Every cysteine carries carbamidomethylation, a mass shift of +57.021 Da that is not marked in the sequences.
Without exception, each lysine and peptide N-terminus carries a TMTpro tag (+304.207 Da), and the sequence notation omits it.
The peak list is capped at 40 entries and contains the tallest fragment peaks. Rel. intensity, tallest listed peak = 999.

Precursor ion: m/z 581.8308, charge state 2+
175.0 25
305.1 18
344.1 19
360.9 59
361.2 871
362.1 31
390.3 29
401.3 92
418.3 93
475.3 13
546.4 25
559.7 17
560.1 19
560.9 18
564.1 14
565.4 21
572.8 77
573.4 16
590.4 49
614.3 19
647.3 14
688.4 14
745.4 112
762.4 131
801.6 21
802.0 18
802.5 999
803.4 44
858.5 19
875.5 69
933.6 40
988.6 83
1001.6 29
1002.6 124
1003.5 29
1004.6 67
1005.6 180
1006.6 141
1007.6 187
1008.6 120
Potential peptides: {"LTAPDWR": 0.90}
Modifications: only the fixed ones; Elemental formula: C47[13C]7H84N12[15N]2O14; Monoisotopic mass: 1161.6467 Da; Mass error: +0.3 ppm; Bonds covered: 4 of 6; Source protein: Acylhydrolase (KY5_6656c, A0A291QJN2); Species: Streptomyces formicae; Residues the ladder does not order: T2-A3, P4-D5
Annotation: b5+ = 802.5; y2+ = 361.2; y6+ = 745.4; b1+ = 418.3; b6+ = 988.6; p-H2O++ = 572.8; b3+ = 590.4; b5+ isotope = 803.4; y2+ isotope = 362.1; a1+ = 390.3; y1+ = 175.0

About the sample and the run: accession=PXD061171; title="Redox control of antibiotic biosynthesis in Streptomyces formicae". Taxon: Streptomyces formicae. The sample: material: whole-cell biomass; medium: SFM agar; time: 5 days growth. The sample was digested using trypsin. Spectra from Orbitrap Eclipse, fragmentation method CID. Fragment m/z values are accurate only to about 0.5.